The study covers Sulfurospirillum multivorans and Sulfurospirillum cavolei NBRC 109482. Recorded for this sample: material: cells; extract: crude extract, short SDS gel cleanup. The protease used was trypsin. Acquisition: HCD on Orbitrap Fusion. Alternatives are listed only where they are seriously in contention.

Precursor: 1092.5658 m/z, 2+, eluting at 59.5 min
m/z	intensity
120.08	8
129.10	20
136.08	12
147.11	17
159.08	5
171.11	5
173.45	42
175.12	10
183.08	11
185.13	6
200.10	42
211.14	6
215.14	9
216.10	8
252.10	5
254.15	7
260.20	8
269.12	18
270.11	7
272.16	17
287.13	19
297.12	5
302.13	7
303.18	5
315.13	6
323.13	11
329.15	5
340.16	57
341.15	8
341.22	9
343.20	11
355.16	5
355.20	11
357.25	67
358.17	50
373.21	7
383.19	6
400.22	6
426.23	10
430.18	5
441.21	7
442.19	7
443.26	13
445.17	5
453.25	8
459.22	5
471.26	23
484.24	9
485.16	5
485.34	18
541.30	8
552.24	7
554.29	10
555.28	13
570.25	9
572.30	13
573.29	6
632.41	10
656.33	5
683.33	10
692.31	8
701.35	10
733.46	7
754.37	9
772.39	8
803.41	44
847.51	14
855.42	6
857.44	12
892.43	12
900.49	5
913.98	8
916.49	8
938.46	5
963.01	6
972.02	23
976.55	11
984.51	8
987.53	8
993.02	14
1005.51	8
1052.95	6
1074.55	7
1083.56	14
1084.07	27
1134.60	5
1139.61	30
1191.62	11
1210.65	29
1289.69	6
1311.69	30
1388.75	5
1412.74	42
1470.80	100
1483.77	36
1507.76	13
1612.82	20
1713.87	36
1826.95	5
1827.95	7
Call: AQSAITEATTAYENTFKPLK - 0.99
Formula: C97H154N24O33 | Calculated monoisotopic mass: 2183.1110 Da | Bonds covered: 18 of 19 | Residues whose order the peaks leave open: A1-Q2
Fragment annotation:
ion	m/z
y_1	147.11
y_2	260.20
y_3	357.25
y_4	485.34
y_5	632.41
y_6	733.46
y_7	847.51
y_8	976.55
y_9	1139.61
y_10	1210.65
y_11	1311.69
y_12	1412.74
y_13	1483.77
y_14	1612.82
y_15	1713.87
y_15++	857.44
y_16	1826.95
y_16++	913.98
y_18++	993.02
b_2	200.10
b_3	287.13
b_4	358.17
b_5	471.26
b_6	572.30
b_7	701.35
b_8	772.39
y_1-H2O	129.10
b_2-NH3	183.08
b_3-H2O	269.12
b_3-NH3	270.11
b_4-H2O	340.16
b_4-NH3	341.15
b_5-H2O	453.25
b_6-H2O	554.29
b_6-NH3	555.28
b_7-H2O	683.33
b_8-H2O	754.37
b_9-H2O	855.42
a_5	443.26
prec-H2O++	1083.56
internal-SA	159.08
internal-AI	185.13
internal-PL	211.14
internal-IT	215.14
internal-QS	216.10
internal-SAI-H2O	254.15
internal-SAI	272.16
internal-TEA	302.13
internal-SAIT	373.21
internal-QSAI	400.22
imm F	120.08
imm Y	136.08
prec-H2O++ M+1	1084.07
y_16 M+1	1827.95